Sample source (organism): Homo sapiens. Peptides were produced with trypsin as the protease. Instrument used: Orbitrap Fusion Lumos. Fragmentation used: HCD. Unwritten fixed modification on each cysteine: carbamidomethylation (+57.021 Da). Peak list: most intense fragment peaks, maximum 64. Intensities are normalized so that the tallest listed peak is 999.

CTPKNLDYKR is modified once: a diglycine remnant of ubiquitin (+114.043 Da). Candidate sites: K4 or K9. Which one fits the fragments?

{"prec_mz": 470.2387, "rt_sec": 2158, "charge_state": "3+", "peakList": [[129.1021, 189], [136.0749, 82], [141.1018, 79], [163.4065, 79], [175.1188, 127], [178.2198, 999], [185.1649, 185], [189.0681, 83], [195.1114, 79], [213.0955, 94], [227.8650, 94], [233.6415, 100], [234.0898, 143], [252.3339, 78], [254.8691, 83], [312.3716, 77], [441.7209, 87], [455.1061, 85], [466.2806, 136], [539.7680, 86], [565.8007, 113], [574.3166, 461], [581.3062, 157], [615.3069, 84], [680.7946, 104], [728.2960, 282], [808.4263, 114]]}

CTPK[+114.0429]NLDYKR, modified at K4. The signal assigned to y3++ at 233.6415, y3 at 466.2806 and y4 at 581.3062 is compatible with K4 and not with K9.

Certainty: 0.99
Assigned peaks: immonium Y 136.07 | y1 175.12 | y3++ 233.64 | a2 234.09 | y3 466.28 | y8-NH3++ 565.80 | y8++ 574.32 | y4 581.31 | y6 808.43